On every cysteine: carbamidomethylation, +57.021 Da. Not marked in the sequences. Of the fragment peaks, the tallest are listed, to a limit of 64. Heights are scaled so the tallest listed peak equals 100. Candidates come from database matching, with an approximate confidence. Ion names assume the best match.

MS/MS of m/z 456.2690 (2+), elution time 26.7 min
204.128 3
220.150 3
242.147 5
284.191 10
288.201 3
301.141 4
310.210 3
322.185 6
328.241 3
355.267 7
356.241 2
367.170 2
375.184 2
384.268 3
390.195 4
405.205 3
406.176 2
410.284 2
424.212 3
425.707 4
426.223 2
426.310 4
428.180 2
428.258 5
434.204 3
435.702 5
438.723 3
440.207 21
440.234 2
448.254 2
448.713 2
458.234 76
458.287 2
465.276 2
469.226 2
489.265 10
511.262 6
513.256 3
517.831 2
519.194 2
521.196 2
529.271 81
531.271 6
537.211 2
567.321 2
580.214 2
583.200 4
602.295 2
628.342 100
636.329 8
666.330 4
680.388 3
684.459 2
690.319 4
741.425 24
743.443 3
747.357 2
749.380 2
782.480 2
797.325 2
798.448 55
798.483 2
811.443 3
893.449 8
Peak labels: y(4) (458.234), y(5) (529.271), y(6) (628.342), y(7) (741.425), y(8) (798.448), b(3) (284.191), y(5)-18 (511.262)
Best candidate: LGLVAPGER
Conf.: 0.99
Close rivals: none
Calculated mass: 910.5236 Da
Precursor error: -0.2 ppm
Explained intensity: 63%
Bonds covered: 5 of 8
From protein: Pyruvate kinase (CCNA_02130, A0A0H3C915)
Position in protein: 438-446
Protein's organism: Caulobacter vibrioides
Measured neutral mass: 910.523 Da

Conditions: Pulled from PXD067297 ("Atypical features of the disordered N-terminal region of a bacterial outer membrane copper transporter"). Sample species: Caulobacter vibrioides NA1000. Sample details: strain: NA1000; medium: PYE. The digesting enzyme was trypsin. Which instrument? timsTOF Pro.